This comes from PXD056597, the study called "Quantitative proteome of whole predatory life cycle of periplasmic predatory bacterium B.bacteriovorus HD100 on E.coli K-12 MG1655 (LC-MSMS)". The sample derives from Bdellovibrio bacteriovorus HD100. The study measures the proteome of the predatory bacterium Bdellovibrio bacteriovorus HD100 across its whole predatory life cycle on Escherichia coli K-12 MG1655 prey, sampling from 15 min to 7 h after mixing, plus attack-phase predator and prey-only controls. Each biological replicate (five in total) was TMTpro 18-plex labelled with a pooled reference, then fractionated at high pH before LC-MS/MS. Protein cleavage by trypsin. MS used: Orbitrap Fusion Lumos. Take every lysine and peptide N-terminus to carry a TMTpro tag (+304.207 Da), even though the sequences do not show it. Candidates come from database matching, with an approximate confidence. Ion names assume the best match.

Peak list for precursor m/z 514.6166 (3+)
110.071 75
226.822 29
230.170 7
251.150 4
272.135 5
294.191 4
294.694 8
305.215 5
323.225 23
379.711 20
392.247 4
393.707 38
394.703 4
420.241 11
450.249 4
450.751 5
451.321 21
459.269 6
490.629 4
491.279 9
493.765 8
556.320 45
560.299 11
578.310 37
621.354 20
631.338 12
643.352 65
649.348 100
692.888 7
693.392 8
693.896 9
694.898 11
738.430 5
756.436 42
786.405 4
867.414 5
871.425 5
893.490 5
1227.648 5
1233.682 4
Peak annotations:
110.071 → Imm-H
251.150 → int(HL)
272.135 → y2-NH3
305.215 → cleaved tag
392.247 → a1
393.707 → b5(2+)
420.241 → b1
450.249 → b6(2+)
459.269 → y4
491.279 → b2
493.765 → b7(2+)
556.320 → y5
560.299 → b3-H2O
578.310 → b3
621.354 → a4
631.338 → b4-H2O
643.352 → y6
649.348 → b4
738.430 → y7-H2O
756.436 → y7
786.405 → b5
893.490 → y8
Candidate peptides:
#1 DASAHLSPAVNR 99%
Modifications: only the fixed ones
Monoisotopic mass: 1540.8282 Da
Error: -0.2 ppm
Share of listed intensity explained: 74%
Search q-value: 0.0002
Species: Bdellovibrio bacteriovorus
Precursor neutral mass: 1540.828 Da